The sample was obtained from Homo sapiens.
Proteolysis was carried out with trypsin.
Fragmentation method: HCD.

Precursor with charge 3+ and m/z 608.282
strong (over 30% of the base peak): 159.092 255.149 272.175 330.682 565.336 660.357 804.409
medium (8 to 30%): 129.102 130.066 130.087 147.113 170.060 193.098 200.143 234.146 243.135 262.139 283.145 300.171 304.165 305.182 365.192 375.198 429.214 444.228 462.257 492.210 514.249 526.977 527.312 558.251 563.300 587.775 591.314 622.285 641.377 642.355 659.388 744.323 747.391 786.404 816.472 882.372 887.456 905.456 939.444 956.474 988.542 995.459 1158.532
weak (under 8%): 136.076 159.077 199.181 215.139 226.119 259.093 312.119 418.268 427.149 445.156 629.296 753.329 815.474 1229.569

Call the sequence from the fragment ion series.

Precursor: m/z 608.282; charge: 3+; neutral mass: 1821.824 Da.

y-ion series, C-terminus onward, starting at 19.018 (water plus a proton):
y1 147.113: +128.095 = K
y2 262.139: +115.026 = D
y4 462.257: +200.118 = a gap, perhaps L/I + S, or T + V
y5 563.300: +101.043 = T
y6 660.357: +97.057 = P
y7 747.391: +87.034 = S
y8 804.409: +57.018 = G
y9 905.456: +101.047 = T
Difference between MH+ and the last y ion: 917.38 = a gap that this step does not resolve

b-ion series, N-terminus onward, starting at 1.007 (a proton):
b2 300.171: +299.164 = a gap, perhaps L/I + W
b3 429.214: +129.043 = E
b4 558.251: +129.037 = E
b5 629.296: +71.045 = A
b6 744.323: +115.027 = D

Joining the ladders at b 744.323 and y 905.456: 174.06 = a gap consistent with S + S

Together the steps give {299.164}EEAD{174.06}TGSPT{200.118}DK, with each open stretch written as its mass.

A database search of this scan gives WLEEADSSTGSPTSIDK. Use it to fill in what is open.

WL accounts for the 299.164 gap (calc. 299.163).
SS accounts for the 174.06 gap (calc. 174.064).
SI accounts for the 200.118 gap (calc. 200.116).
Total: 1821.827 Da calculated, 1821.824 Da from the precursor.

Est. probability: 99%
Annotation: 147.113 y1 | 262.139 y2 | 462.257 y4 | 563.300 y5 | 660.357 y6 | 330.682 y6++ | 747.391 y7 | 804.409 y8 | 905.456 y9 | 300.171 b2 | 429.214 b3 | 558.251 b4 | 629.296 b5 | 744.323 b6 | 129.102 y1-H2O | 130.087 y1-NH3 | 642.355 y6-H2O | 365.192 y7-H2O++ | 786.404 y8-H2O | 887.456 y9-H2O | 444.228 y9-H2O++ | 753.329 y15-H2O++ | 272.175 a2 | 159.077 int TG | 215.139 int LE-CO | 243.135 int LE | 259.093 int EE | 445.156 int EEAD | 514.249 int PTSID | 159.092 immonium W